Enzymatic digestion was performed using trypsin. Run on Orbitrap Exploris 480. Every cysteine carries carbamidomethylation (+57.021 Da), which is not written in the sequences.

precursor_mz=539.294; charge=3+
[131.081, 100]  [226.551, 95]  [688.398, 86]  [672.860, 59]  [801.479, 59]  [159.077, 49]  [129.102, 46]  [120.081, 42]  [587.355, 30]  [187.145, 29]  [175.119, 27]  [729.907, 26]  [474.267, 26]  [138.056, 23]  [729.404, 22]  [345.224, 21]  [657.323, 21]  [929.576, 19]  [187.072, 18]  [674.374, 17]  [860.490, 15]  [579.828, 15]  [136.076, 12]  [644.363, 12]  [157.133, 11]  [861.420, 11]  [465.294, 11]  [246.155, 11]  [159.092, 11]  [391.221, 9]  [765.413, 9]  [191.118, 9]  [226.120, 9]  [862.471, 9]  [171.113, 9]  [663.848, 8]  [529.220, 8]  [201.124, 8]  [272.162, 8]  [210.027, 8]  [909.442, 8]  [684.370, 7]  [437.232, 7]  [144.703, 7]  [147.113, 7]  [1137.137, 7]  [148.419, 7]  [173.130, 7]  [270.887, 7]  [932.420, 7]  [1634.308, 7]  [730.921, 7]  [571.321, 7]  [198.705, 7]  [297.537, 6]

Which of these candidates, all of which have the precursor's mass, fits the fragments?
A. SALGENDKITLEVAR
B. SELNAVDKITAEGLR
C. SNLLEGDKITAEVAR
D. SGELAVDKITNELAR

Selected: A, SALGENDKITLEVAR. Matched b and y ions per candidate: 14 for A, 3 for B, 4 for C and 3 for D.

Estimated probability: 0.99
Ions assigned: 131.081: a2, 159.077: b2, 171.113: internal LG, 175.119: y1, 187.072: internal GE, 246.155: y2, 272.162: b3, 345.224: y3, 465.294: y8^2+, 474.267: y4, 571.321: y10-NH3^2+, 579.828: y10^2+, 587.355: y5, 663.848: y12-H2O^2+, 672.860: y12^2+, 688.398: y6, 729.404: y13^2+, 729.907: y13^2+ iso1, 801.479: y7, 929.576: y8